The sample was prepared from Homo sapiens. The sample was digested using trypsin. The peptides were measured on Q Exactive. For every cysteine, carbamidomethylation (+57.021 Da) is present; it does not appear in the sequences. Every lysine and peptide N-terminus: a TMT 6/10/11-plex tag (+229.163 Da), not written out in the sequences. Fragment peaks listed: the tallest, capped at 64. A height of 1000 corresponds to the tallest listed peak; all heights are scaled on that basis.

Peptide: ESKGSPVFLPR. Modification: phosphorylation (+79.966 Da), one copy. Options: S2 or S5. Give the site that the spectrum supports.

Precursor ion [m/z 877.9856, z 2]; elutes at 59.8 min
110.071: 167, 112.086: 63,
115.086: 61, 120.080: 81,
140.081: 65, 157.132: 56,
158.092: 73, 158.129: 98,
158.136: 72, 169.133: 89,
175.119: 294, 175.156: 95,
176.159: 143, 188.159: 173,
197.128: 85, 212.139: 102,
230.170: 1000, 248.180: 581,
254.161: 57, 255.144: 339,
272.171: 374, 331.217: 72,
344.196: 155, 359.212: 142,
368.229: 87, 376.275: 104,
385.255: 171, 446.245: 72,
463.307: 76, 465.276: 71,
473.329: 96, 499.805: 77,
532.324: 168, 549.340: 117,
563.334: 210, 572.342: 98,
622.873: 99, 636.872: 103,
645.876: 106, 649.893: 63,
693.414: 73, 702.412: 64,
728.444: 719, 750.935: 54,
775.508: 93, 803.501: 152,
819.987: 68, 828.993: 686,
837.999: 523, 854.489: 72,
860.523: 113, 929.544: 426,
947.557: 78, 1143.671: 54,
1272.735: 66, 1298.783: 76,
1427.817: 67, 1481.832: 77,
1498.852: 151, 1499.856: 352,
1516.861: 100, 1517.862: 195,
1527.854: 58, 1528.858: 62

S5 accounts for b2 at 446.245, b3 at 803.501 and b4 at 860.523, which S2 cannot do. S5 bears the modification, and the peptide is ESKGS[Phospho]PVFLPR.

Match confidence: firm
Marked peaks: 175.119 = y1 | 272.171 = y2 | 385.255 = y3 | 532.324 = y4 | 728.444 = y6 | 359.212 = b1 | 446.245 = b2 | 803.501 = b3 | 860.523 = b4 | 158.092 = y1-NH3 | 254.161 = y2-H2O | 255.144 = y2-NH3 | 368.229 = y3-NH3 | 854.489 = y8-H3PO4 | 1298.783 = y10-H3PO4 | 649.893 = y10-H3PO4++ | 929.544 = b5-H3PO4 | 465.276 = b5-H3PO4++ | 563.334 = b7-H3PO4++ | 1272.735 = b8-H3PO4 | 636.872 = b8-H3PO4++ | 693.414 = b9-H3PO4++ | 331.217 = a1 | 775.508 = a3 | 828.993 = p-H3PO4++ | 169.133 = int PV-CO | 197.128 = int PV | 344.196 = int PVF | 112.086 = imm R-NH3 | 120.080 = imm F | 230.170 = tag ion